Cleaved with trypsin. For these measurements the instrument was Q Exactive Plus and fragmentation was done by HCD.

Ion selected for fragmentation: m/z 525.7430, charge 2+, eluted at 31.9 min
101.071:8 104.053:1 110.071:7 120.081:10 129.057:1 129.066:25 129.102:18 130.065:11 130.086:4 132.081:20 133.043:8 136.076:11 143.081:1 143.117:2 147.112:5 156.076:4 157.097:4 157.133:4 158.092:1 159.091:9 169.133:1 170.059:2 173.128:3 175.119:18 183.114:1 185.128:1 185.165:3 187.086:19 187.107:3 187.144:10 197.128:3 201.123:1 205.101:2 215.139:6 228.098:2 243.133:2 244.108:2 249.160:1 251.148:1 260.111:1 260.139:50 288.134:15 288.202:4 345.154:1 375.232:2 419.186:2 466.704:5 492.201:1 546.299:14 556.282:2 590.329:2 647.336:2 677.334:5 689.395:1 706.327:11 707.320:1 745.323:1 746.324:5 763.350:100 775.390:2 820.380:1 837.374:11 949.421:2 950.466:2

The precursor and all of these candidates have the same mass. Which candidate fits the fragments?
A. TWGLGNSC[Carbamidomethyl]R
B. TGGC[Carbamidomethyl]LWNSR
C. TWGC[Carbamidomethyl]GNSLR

C, that is, TWGC[Carbamidomethyl]GNSLR. Ion types: b and y; matched: 6 for A, 2 for B and 9 for C.

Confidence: 0.99
Ion assignments: y7 (763.35); a2 (260.14); y1 (175.12); b2 (288.13); y5 (546.30); y6 (706.33); imm. W (159.09); imm. C(cam) (133.04); y8-NH3++ (466.70); y7-NH3 (746.32); y2 (288.20); internal SL-CO (173.13); internal WG (244.11); y3 (375.23); y8 (949.42); internal SL (201.12); b3 (345.15); y1-NH3 (158.09); internal SL-H2O (183.11)